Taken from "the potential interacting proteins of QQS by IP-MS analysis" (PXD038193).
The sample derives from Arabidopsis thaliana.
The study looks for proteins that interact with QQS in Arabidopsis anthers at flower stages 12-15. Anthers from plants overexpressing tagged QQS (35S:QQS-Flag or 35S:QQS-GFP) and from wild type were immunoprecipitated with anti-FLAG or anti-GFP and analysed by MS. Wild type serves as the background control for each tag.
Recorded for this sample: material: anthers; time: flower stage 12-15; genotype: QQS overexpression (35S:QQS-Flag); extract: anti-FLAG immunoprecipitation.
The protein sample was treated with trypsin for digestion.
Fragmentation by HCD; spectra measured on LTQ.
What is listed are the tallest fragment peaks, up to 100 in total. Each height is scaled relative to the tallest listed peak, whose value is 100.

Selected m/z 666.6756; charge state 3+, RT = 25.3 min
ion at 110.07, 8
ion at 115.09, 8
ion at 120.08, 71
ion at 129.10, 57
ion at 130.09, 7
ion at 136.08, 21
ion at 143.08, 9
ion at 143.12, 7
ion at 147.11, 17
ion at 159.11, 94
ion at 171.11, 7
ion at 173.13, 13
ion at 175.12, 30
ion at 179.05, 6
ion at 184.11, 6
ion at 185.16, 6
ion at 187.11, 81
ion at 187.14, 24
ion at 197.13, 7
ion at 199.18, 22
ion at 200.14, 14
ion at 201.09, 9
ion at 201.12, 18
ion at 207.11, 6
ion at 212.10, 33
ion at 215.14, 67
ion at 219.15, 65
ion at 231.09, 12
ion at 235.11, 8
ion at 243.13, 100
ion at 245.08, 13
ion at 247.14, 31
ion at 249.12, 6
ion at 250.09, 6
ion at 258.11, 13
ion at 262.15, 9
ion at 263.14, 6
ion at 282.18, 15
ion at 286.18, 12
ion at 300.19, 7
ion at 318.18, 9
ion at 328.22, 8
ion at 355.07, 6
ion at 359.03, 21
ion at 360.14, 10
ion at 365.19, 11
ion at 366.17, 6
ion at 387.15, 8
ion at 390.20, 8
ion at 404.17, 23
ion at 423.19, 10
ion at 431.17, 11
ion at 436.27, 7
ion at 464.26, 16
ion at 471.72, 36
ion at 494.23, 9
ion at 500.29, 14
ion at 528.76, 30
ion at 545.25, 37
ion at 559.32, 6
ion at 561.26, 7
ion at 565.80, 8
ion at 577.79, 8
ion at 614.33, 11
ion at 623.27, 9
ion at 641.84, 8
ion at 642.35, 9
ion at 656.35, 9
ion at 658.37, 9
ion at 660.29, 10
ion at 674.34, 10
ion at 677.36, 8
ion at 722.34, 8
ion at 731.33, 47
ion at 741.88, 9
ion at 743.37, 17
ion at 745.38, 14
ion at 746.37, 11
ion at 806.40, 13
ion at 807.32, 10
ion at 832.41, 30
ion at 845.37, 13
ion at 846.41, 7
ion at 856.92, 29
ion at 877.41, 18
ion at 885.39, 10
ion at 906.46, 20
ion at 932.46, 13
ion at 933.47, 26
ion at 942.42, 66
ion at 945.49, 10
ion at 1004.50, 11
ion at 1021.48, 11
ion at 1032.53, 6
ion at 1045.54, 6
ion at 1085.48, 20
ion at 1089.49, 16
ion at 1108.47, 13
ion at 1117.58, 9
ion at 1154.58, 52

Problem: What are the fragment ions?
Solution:
  175.12 y1
  500.29 y4
  614.33 y5
  743.37 y6
  1154.58 y10
  577.79 y10++
  641.84 y11++
  677.36 y12++
  741.88 y13++
  806.40 y14++
  856.92 y15++
  906.46 y16++
  187.11 b2
  286.18 b3
  159.11 a2
  282.18 int. VVT-H2O
  300.19 int. VVT
  360.14 int. TEE
  431.17 int. TEEA
  642.35 y11++ 13C

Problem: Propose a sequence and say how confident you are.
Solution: SVVTEEAKPNSIENPIDR, probability 99%